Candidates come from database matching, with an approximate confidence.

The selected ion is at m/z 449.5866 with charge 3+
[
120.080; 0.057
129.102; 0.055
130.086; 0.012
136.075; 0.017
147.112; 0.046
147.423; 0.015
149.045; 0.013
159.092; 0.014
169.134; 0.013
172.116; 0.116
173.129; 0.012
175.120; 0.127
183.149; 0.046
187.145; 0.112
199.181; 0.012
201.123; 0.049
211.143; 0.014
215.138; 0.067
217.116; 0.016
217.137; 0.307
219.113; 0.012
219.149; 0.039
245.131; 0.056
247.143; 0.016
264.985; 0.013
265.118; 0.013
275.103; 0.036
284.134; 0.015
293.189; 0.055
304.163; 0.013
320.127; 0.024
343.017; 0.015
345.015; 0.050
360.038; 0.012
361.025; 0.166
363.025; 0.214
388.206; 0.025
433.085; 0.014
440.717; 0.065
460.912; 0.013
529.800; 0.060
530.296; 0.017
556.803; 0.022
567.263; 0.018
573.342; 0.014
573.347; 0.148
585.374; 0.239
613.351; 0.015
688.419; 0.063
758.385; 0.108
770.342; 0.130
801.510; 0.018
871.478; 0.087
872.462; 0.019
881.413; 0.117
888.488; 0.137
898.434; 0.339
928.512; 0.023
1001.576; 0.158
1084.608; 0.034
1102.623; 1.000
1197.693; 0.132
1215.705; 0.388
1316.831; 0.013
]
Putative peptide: MLTLISDRLER, probability 99%
Elemental formula: C57H103N17O18S
Mass error: -0.6 ppm
Bond coverage: 8 of 10
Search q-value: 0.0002
Organism: Trichoplusia ni
Residues the ladder does not order: S6-D7, R8-L9
Peaks accounted for:
[
120.080; 0.057 ?
129.102; 0.055 ?
130.086; 0.012 ?
136.075; 0.017 ?
147.112; 0.046 ?
147.423; 0.015 ?
149.045; 0.013 ?
159.092; 0.014 ?
169.134; 0.013 ?
172.116; 0.116 ?
173.129; 0.012 internal IS-CO
175.120; 0.127 y1
183.149; 0.046 ?
187.145; 0.112 internal LT-CO
199.181; 0.012 ?
201.123; 0.049 internal IS
211.143; 0.014 ?
215.138; 0.067 internal LT
217.116; 0.016 ?
217.137; 0.307 a2
219.113; 0.012 ?
219.149; 0.039 ?
245.131; 0.056 b2
247.143; 0.016 ?
264.985; 0.013 ?
265.118; 0.013 ?
275.103; 0.036 ?
284.134; 0.015 ?
293.189; 0.055 ?
304.163; 0.013 y2
320.127; 0.024 ?
343.017; 0.015 ?
345.015; 0.050 ?
360.038; 0.012 ?
361.025; 0.166 ?
363.025; 0.214 ?
388.206; 0.025 y6(2+)
433.085; 0.014 ?
440.717; 0.065 ?
460.912; 0.013 ?
529.800; 0.060 ?
530.296; 0.017 ?
556.803; 0.022 ?
567.263; 0.018 ?
573.342; 0.014 ?
573.347; 0.148 y4
585.374; 0.239 ?
613.351; 0.015 ?
688.419; 0.063 ?
758.385; 0.108 y6-NH3
770.342; 0.130 ?
801.510; 0.018 ?
871.478; 0.087 ?
872.462; 0.019 ?
881.413; 0.117 ?
888.488; 0.137 y7
898.434; 0.339 ?
928.512; 0.023 ?
1001.576; 0.158 y8
1084.608; 0.034 y9-H2O
1102.623; 1.000 y9
1197.693; 0.132 y10-H2O
1215.705; 0.388 y10
1316.831; 0.013 ?
]

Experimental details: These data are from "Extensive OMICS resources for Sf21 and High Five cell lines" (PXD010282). The study covers Spodoptera frugiperda and Trichoplusia ni. Digestion was done with trypsin. The software merged each recognised isotope cluster into one peak at charge 1.